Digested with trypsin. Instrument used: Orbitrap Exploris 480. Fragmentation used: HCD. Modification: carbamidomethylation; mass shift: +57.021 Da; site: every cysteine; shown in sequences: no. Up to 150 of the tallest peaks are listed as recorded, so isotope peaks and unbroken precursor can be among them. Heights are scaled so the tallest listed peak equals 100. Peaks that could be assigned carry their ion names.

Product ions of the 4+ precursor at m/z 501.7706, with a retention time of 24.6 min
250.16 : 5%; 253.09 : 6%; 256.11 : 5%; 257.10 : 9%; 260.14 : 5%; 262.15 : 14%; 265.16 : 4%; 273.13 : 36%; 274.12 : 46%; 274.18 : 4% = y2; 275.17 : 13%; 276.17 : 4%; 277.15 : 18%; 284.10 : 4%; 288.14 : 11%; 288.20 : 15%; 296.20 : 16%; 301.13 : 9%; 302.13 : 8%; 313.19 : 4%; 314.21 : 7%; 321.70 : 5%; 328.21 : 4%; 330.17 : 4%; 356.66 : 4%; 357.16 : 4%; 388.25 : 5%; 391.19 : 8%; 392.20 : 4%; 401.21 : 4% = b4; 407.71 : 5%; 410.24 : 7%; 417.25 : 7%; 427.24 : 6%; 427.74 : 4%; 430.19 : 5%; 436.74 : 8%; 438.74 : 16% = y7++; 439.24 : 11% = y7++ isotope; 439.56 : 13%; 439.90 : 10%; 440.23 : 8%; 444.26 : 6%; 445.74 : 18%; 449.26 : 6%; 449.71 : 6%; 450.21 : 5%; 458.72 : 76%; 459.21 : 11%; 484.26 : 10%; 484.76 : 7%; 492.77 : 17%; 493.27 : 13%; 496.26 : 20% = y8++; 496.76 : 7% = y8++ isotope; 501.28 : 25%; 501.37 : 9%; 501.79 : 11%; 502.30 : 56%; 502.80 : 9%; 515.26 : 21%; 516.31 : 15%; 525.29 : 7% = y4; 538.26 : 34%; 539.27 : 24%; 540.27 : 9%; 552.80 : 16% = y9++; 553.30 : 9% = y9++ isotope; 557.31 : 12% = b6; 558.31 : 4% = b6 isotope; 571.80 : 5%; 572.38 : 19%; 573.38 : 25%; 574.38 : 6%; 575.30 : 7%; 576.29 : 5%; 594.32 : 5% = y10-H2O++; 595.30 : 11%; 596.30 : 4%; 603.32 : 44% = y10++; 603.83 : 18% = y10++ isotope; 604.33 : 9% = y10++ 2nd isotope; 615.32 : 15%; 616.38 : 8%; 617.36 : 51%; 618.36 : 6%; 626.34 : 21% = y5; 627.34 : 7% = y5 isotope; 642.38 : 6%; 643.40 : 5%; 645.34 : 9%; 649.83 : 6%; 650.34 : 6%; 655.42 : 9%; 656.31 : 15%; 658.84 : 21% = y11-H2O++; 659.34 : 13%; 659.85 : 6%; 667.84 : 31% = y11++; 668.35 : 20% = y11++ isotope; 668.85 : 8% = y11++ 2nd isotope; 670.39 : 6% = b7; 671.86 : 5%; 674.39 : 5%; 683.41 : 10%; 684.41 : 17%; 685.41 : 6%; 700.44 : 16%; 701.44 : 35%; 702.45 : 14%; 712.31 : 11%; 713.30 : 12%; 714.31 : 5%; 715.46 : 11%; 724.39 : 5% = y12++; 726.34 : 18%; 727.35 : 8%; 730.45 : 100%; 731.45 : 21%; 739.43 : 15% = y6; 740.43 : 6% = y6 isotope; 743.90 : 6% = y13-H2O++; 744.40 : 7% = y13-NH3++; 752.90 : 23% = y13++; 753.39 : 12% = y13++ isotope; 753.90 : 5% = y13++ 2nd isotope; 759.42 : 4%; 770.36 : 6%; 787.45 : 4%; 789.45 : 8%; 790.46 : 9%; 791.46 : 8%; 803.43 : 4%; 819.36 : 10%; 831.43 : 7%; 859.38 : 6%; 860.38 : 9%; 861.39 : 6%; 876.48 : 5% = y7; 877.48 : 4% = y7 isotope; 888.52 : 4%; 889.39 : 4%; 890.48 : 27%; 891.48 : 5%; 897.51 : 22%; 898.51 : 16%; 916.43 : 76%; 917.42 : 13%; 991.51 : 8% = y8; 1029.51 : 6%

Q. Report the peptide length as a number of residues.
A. It has 18 residues.

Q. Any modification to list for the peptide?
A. No, nothing to report.

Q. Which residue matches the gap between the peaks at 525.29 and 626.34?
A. With a residue mass of 101.05, threonine (T) matches the gap of 101.05.

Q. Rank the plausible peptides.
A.
* AKNSVGLETLDHLTHNVR (99%)

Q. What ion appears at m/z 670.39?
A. m/z 670.39 represents b7, namely the first 7 residues (AKNSVGL), charge 1+.

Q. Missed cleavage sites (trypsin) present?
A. 1 (after K2).

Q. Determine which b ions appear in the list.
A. b4, b6 and b7.

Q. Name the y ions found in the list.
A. y2, y4, y5, y6, y7, y8, y9, y10, y11, y12 and y13.